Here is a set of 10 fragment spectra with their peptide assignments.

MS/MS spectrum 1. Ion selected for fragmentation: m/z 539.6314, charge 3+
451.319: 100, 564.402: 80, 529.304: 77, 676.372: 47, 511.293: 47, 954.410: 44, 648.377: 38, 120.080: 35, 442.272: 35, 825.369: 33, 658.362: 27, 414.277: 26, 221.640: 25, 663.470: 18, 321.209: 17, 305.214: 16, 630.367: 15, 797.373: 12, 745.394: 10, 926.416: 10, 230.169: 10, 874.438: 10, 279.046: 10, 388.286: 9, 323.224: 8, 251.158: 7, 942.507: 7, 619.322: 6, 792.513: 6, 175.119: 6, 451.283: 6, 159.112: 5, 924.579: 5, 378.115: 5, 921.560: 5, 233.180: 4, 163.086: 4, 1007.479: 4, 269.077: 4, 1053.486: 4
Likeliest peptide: [+304.2071]-HSFC[+45.9877]EVLK[+304.2071]
Assignment confidence: 0.90
Could also be: nothing close
Assigned peaks:
451.319: 100 <y1>, 564.402: 80 <y2>, 529.304: 77 <b2>, 676.372: 47 <b3>, 511.293: 47 <b2-H2O>, 954.410: 44 <b5>, 648.377: 38 <a3>, 120.080: 35 <immonium F>, 442.272: 35 <b1>, 825.369: 33 <b4>, 658.362: 27 <b3-H2O>, 414.277: 26 <a1>, 221.640: 25 <b1++>, 663.470: 18 <y3>, 321.209: 17 <?>, 305.214: 16 <cleaved tag>, 630.367: 15 <?>, 797.373: 12 <a4>, 745.394: 10 <?>, 926.416: 10 <a5>, 230.169: 10 <?>, 874.438: 10 <?>, 279.046: 10 <int(C[+45.9877]E)>, 388.286: 9 <?>, 323.224: 8 <?>, 251.158: 7 <?>, 942.507: 7 <?>, 619.322: 6 <?>, 792.513: 6 <y4>, 175.119: 6 <?>, 451.283: 6 <?>, 159.112: 5 <?>, 924.579: 5 <?>, 378.115: 5 <int(C[+45.9877]EV)>, 921.560: 5 <?>, 233.180: 4 <?>, 163.086: 4 <?>, 1007.479: 4 <?>, 269.077: 4 <?>, 1053.486: 4 <b6>

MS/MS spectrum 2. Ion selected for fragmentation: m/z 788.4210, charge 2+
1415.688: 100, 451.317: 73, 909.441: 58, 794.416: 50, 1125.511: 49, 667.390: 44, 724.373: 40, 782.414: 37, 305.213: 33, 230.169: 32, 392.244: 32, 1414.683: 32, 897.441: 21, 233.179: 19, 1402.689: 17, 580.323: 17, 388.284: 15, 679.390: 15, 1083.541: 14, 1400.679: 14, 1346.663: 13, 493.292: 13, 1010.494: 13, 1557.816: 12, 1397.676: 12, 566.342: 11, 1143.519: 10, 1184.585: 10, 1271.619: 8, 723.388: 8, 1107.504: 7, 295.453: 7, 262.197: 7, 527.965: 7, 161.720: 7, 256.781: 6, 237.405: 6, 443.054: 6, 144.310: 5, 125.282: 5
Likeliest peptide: [TMTpro]-STSVDDTDK[TMTpro]
Assignment confidence: 0.99
Could also be: nothing close
Intensity explained: 56%
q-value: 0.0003
Assigned peaks:
1415.688: 100 <?>, 451.317: 73 <y1>, 909.441: 58 <b6>, 794.416: 50 <b5>, 1125.511: 49 <b8>, 667.390: 44 <y3>, 724.373: 40 <?>, 782.414: 37 <y4>, 305.213: 33 <cleaved tag>, 230.169: 32 <?>, 392.244: 32 <b1>, 1414.683: 32 <?>, 897.441: 21 <y5>, 233.179: 19 <?>, 1402.689: 17 <?>, 580.323: 17 <b3>, 388.284: 15 <?>, 679.390: 15 <b4>, 1083.541: 14 <y7>, 1400.679: 14 <?>, 1346.663: 13 <?>, 493.292: 13 <b2>, 1010.494: 13 <b7>, 1557.816: 12 <?>, 1397.676: 12 <?>, 566.342: 11 <y2>, 1143.519: 10 <?>, 1184.585: 10 <y8>, 1271.619: 8 <?>, 723.388: 8 <?>, 1107.504: 7 <b8-H2O>, 295.453: 7 <?>, 262.197: 7 <?>, 527.965: 7 <?>, 161.720: 7 <?>, 256.781: 6 <?>, 237.405: 6 <?>, 443.054: 6 <?>, 144.310: 5 <?>, 125.282: 5 <?>

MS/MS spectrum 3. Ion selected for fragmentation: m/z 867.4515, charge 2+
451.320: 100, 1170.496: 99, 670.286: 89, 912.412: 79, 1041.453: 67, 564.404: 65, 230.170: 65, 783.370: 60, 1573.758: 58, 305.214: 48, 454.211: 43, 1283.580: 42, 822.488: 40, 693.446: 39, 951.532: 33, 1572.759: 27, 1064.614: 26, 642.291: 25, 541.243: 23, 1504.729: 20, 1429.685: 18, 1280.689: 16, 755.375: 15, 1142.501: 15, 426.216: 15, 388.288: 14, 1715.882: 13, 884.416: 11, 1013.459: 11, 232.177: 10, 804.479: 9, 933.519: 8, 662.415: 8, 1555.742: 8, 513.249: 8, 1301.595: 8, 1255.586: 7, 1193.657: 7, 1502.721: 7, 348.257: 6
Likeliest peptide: [+304.2071]-C[+45.9877]SELEEELK[+304.2071]
Assignment confidence: 0.90
Could also be: nothing close
Assigned peaks:
451.320: 100 <y1>, 1170.496: 99 <b7>, 670.286: 89 <b3>, 912.412: 79 <b5>, 1041.453: 67 <b6>, 564.404: 65 <y2>, 230.170: 65 <?>, 783.370: 60 <b4>, 1573.758: 58 <?>, 305.214: 48 <cleaved tag>, 454.211: 43 <b1>, 1283.580: 42 <b8>, 822.488: 40 <y4>, 693.446: 39 <y3>, 951.532: 33 <y5>, 1572.759: 27 <?>, 1064.614: 26 <y6>, 642.291: 25 <a3>, 541.243: 23 <b2>, 1504.729: 20 <?>, 1429.685: 18 <?>, 1280.689: 16 <y8>, 755.375: 15 <a4>, 1142.501: 15 <a7>, 426.216: 15 <a1>, 388.288: 14 <?>, 1715.882: 13 <?>, 884.416: 11 <a5>, 1013.459: 11 <a6>, 232.177: 10 <?>, 804.479: 9 <y4-H2O>, 933.519: 8 <y5-H2O>, 662.415: 8 <?>, 1555.742: 8 <?>, 513.249: 8 <a2>, 1301.595: 8 <?>, 1255.586: 7 <a8>, 1193.657: 7 <y7>, 1502.721: 7 <?>, 348.257: 6 <?>

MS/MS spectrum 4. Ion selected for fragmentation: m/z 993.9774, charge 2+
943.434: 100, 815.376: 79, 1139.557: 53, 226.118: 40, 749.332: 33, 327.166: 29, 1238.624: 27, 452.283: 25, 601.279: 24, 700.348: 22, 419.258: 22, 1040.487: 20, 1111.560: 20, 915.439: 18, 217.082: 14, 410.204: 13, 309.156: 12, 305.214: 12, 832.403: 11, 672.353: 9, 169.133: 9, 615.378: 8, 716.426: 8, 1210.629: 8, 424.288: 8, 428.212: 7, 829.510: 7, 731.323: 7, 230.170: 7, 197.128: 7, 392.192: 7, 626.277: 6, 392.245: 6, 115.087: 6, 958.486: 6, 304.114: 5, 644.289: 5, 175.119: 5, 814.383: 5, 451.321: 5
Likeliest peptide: [+304.2071]-FC[+45.9877]VDQPVVPQTTSES
Assignment confidence: 0.90
Could also be: nothing close
Assigned peaks:
943.434: 100 <b5>, 815.376: 79 <b4>, 1139.557: 53 <b7>, 226.118: 40 <int(QP)>, 749.332: 33 <y7>, 327.166: 29 <int(PQT)>, 1238.624: 27 <b8>, 452.283: 25 <b1>, 601.279: 24 <b2>, 700.348: 22 <b3>, 419.258: 22 <?>, 1040.487: 20 <b6>, 1111.560: 20 <a7>, 915.439: 18 <a5>, 217.082: 14 <y2-H2O>, 410.204: 13 <?>, 309.156: 12 <int(PQT-H2O)>, 305.214: 12 <cleaved tag>, 832.403: 11 <?>, 672.353: 9 <a3>, 169.133: 9 <int(PV-CO)>, 615.378: 8 <?>, 716.426: 8 <?>, 1210.629: 8 <a8>, 424.288: 8 <a1>, 428.212: 7 <int(PQTT)>, 829.510: 7 <?>, 731.323: 7 <y7-H2O>, 230.170: 7 <?>, 197.128: 7 <int(PV)>, 392.192: 7 <?>, 626.277: 6 <?>, 392.245: 6 <?>, 115.087: 6 <?>, 958.486: 6 <?>, 304.114: 5 <y3-H2O>, 644.289: 5 <int(PQTTSE)>, 175.119: 5 <?>, 814.383: 5 <?>, 451.321: 5 <?>

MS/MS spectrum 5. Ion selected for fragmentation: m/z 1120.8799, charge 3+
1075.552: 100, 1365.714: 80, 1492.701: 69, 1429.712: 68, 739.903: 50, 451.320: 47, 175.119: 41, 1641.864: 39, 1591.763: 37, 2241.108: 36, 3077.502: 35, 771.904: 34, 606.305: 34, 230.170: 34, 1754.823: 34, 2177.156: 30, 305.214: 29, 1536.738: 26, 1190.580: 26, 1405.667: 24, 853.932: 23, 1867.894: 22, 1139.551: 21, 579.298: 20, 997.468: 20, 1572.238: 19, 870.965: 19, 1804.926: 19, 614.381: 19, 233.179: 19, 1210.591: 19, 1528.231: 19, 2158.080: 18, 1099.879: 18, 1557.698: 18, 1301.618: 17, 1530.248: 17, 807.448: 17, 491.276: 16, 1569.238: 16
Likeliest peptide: [TMTpro]-GEDK[TMTpro]EM[Oxidation]DIYVSSQDAAFTQEM[Oxidation]VAR
Assignment confidence: 0.90
Could also be: nothing close
Intensity explained: 57%
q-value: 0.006
Assigned peaks:
1075.552: 100 <y10-CH4SO>, 1365.714: 80 <b7-CH4SO>, 1492.701: 69 <y14-CH4SO>, 1429.712: 68 <b7>, 739.903: 50 <?>, 451.320: 47 <?>, 175.119: 41 <y1>, 1641.864: 39 <b9-CH4SO>, 1591.763: 37 <y15-CH4SO>, 2241.108: 36 <?>, 3077.502: 35 <?>, 771.904: 34 <b8++>, 606.305: 34 <b3>, 230.170: 34 <?>, 1754.823: 34 <y16-CH4SO>, 2177.156: 30 <?>, 305.214: 29 <cleaved tag>, 1536.738: 26 <?>, 1190.580: 26 <y11-CH4SO>, 1405.667: 24 <y13-CH4SO>, 853.932: 23 <?>, 1867.894: 22 <?>, 1139.551: 21 <y10>, 579.298: 20 <?>, 997.468: 20 <y8>, 1572.238: 19 <?>, 870.965: 19 <?>, 1804.926: 19 <b10>, 614.381: 19 <?>, 233.179: 19 <?>, 1210.591: 19 <?>, 1528.231: 19 <?>, 2158.080: 18 <b14-CH4SO>, 1099.879: 18 <?>, 1557.698: 18 <?>, 1301.618: 17 <?>, 1530.248: 17 <?>, 807.448: 17 <?>, 491.276: 16 <b2>, 1569.238: 16 <?>

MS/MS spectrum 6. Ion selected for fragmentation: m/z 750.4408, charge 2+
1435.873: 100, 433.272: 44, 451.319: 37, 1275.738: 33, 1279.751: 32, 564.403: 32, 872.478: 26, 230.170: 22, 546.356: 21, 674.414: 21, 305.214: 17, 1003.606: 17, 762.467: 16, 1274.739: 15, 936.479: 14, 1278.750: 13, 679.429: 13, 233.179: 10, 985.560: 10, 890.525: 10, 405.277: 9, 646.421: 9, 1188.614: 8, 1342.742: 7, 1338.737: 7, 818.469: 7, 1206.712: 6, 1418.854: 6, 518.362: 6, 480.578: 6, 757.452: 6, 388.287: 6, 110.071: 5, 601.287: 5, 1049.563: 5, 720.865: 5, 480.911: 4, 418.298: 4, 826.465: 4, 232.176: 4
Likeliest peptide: [TMTpro]-QLQM[Oxidation]DIK[TMTpro]
Assignment confidence: 0.99
Could also be: nothing close
Intensity explained: 51%
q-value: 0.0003
Assigned peaks:
1435.873: 100 <?>, 433.272: 44 <b1>, 451.319: 37 <y1>, 1275.738: 33 <?>, 1279.751: 32 <?>, 564.403: 32 <y2>, 872.478: 26 <b5-CH4SO>, 230.170: 22 <?>, 546.356: 21 <b2>, 674.414: 21 <b3>, 305.214: 17 <cleaved tag>, 1003.606: 17 <y6-CH4SO>, 762.467: 16 <y4-CH4SO>, 1274.739: 15 <?>, 936.479: 14 <b5>, 1278.750: 13 <?>, 679.429: 13 <y3>, 233.179: 10 <?>, 985.560: 10 <b6-CH4SO>, 890.525: 10 <y5-CH4SO>, 405.277: 9 <a1>, 646.421: 9 <a3>, 1188.614: 8 <?>, 1342.742: 7 <?>, 1338.737: 7 <?>, 818.469: 7 <?>, 1206.712: 6 <?>, 1418.854: 6 <?>, 518.362: 6 <a2>, 480.578: 6 <?>, 757.452: 6 <b4-CH4SO>, 388.287: 6 <?>, 110.071: 5 <?>, 601.287: 5 <?>, 1049.563: 5 <b6>, 720.865: 5 <?>, 480.911: 4 <?>, 418.298: 4 <?>, 826.465: 4 <y4>, 232.176: 4 <?>

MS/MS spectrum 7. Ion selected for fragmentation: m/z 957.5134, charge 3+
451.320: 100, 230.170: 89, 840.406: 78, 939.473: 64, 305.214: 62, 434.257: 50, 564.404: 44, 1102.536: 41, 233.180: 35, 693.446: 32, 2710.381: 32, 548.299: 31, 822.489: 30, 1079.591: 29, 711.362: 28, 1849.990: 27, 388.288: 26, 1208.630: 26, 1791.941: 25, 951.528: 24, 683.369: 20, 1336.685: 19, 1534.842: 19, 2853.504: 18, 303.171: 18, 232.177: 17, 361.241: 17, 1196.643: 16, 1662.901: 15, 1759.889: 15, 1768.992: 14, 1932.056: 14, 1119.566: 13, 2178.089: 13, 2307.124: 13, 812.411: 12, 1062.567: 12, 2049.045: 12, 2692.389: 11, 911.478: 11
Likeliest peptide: [TMTpro]-ENYEVYK[TMTpro]QEQEEELK[TMTpro]
Assignment confidence: 0.99
Could also be: nothing close
Intensity explained: 71%
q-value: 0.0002
Assigned peaks:
451.320: 100 <y1>, 230.170: 89 <?>, 840.406: 78 <b4>, 939.473: 64 <b5>, 305.214: 62 <cleaved tag>, 434.257: 50 <b1>, 564.404: 44 <y2>, 1102.536: 41 <b6>, 233.180: 35 <?>, 693.446: 32 <y3>, 2710.381: 32 <?>, 548.299: 31 <b2>, 822.489: 30 <y4>, 1079.591: 29 <y6>, 711.362: 28 <b3>, 1849.990: 27 <?>, 388.288: 26 <?>, 1208.630: 26 <y7>, 1791.941: 25 <b9>, 951.528: 24 <y5>, 683.369: 20 <a3>, 1336.685: 19 <y8>, 1534.842: 19 <b7>, 2853.504: 18 <?>, 303.171: 18 <?>, 232.177: 17 <?>, 361.241: 17 <?>, 1196.643: 16 <?>, 1662.901: 15 <b8>, 1759.889: 15 <?>, 1768.992: 14 <y9>, 1932.056: 14 <y10>, 1119.566: 13 <?>, 2178.089: 13 <b12>, 2307.124: 13 <b13>, 812.411: 12 <a4>, 1062.567: 12 <y6-NH3>, 2049.045: 12 <b11>, 2692.389: 11 <?>, 911.478: 11 <a5>

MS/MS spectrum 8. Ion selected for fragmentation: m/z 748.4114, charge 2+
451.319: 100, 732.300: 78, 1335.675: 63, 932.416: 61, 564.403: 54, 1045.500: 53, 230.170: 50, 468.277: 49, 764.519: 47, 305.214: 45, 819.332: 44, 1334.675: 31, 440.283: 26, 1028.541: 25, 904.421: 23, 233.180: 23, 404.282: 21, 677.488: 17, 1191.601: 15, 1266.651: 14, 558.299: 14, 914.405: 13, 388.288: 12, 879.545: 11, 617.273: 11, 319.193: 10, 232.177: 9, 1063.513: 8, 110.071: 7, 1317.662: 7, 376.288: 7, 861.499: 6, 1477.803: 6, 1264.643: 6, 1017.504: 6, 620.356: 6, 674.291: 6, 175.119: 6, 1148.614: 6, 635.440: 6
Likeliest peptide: [+304.2071]-YC[+45.9877]DSLLK[+304.2071]
Assignment confidence: 0.90
Could also be: nothing close
Assigned peaks:
451.319: 100 <y1>, 732.300: 78 <b3>, 1335.675: 63 <?>, 932.416: 61 <b5>, 564.403: 54 <y2>, 1045.500: 53 <b6>, 230.170: 50 <?>, 468.277: 49 <b1>, 764.519: 47 <y4>, 305.214: 45 <cleaved tag>, 819.332: 44 <b4>, 1334.675: 31 <?>, 440.283: 26 <?>, 1028.541: 25 <y6>, 904.421: 23 <a5>, 233.180: 23 <?>, 404.282: 21 <?>, 677.488: 17 <y3>, 1191.601: 15 <?>, 1266.651: 14 <?>, 558.299: 14 <?>, 914.405: 13 <b5-H2O>, 388.288: 12 <?>, 879.545: 11 <y5>, 617.273: 11 <b2>, 319.193: 10 <?>, 232.177: 9 <?>, 1063.513: 8 <?>, 110.071: 7 <?>, 1317.662: 7 <?>, 376.288: 7 <?>, 861.499: 6 <?>, 1477.803: 6 <?>, 1264.643: 6 <?>, 1017.504: 6 <a6>, 620.356: 6 <?>, 674.291: 6 <?>, 175.119: 6 <?>, 1148.614: 6 <?>, 635.440: 6 <?>

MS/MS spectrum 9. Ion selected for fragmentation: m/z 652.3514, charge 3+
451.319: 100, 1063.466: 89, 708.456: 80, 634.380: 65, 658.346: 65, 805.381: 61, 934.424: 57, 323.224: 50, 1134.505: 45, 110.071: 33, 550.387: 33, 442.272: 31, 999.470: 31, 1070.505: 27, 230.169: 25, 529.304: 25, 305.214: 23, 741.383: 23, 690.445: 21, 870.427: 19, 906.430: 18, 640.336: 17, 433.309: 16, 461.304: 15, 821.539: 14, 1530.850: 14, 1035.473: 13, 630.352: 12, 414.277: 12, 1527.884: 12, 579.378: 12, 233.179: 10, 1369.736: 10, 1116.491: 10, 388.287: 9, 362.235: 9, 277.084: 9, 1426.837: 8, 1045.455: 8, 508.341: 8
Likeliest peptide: [TMTpro]-HSEM[Oxidation]EEAIGTVK[TMTpro]
Assignment confidence: 0.99
Could also be: nothing close
Intensity explained: 78%
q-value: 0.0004
Assigned peaks:
451.319: 100 <y1>, 1063.466: 89 <b6>, 708.456: 80 <y4>, 634.380: 65 <?>, 658.346: 65 <b3>, 805.381: 61 <b4>, 934.424: 57 <b5>, 323.224: 50 <?>, 1134.505: 45 <b7>, 110.071: 33 <immonium H>, 550.387: 33 <y2>, 442.272: 31 <b1>, 999.470: 31 <b6-CH4SO>, 1070.505: 27 <b7-CH4SO>, 230.169: 25 <?>, 529.304: 25 <b2>, 305.214: 23 <cleaved tag>, 741.383: 23 <b4-CH4SO>, 690.445: 21 <y4-H2O>, 870.427: 19 <b5-CH4SO>, 906.430: 18 <a5>, 640.336: 17 <b3-H2O>, 433.309: 16 <y1-H2O>, 461.304: 15 <?>, 821.539: 14 <y5>, 1530.850: 14 <?>, 1035.473: 13 <a6>, 630.352: 12 <a3>, 414.277: 12 <a1>, 1527.884: 12 <?>, 579.378: 12 <?>, 233.179: 10 <?>, 1369.736: 10 <?>, 1116.491: 10 <b7-H2O>, 388.287: 9 <?>, 362.235: 9 <?>, 277.084: 9 <int(EM[Oxidation])>, 1426.837: 8 <?>, 1045.455: 8 <b6-H2O>, 508.341: 8 <?>

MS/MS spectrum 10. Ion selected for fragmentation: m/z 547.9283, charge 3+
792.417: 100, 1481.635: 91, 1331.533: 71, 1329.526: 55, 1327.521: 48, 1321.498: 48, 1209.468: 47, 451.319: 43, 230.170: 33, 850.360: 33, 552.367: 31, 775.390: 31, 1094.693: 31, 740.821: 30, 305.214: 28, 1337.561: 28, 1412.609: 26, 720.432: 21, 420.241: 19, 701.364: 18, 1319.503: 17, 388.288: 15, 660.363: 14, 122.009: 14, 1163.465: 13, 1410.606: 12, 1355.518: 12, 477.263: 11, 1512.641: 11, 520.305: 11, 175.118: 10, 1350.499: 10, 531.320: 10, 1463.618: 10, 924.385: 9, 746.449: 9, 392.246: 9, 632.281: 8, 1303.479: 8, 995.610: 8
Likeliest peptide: [+304.2071]-SREDC[+45.9877]C[+45.9877]TK[+304.2071]
Assignment confidence: 0.90
Could also be: nothing close
Assigned peaks:
792.417: 100 <b4>, 1481.635: 91 <?>, 1331.533: 71 <?>, 1329.526: 55 <?>, 1327.521: 48 <?>, 1321.498: 48 <?>, 1209.468: 47 <?>, 451.319: 43 <y1>, 230.170: 33 <?>, 850.360: 33 <y4>, 552.367: 31 <y2>, 775.390: 31 <b4-NH3>, 1094.693: 31 <?>, 740.821: 30 <?>, 305.214: 28 <cleaved tag>, 1337.561: 28 <?>, 1412.609: 26 <?>, 720.432: 21 <?>, 420.241: 19 <?>, 701.364: 18 <y3>, 1319.503: 17 <?>, 388.288: 15 <?>, 660.363: 14 <b3-NH3>, 122.009: 14 <?>, 1163.465: 13 <?>, 1410.606: 12 <?>, 1355.518: 12 <?>, 477.263: 11 <?>, 1512.641: 11 <?>, 520.305: 11 <?>, 175.118: 10 <?>, 1350.499: 10 <?>, 531.320: 10 <b2-NH3>, 1463.618: 10 <?>, 924.385: 9 <b5-NH3>, 746.449: 9 <?>, 392.246: 9 <b1>, 632.281: 8 <?>, 1303.479: 8 <?>, 995.610: 8 <?>

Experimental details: Taxonomy: Mus musculus. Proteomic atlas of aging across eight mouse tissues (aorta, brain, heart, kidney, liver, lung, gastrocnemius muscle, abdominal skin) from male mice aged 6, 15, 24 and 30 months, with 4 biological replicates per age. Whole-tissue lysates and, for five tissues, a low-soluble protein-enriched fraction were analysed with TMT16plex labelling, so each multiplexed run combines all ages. The digesting enzyme was trypsin. The instrument was Orbitrap Fusion Lumos.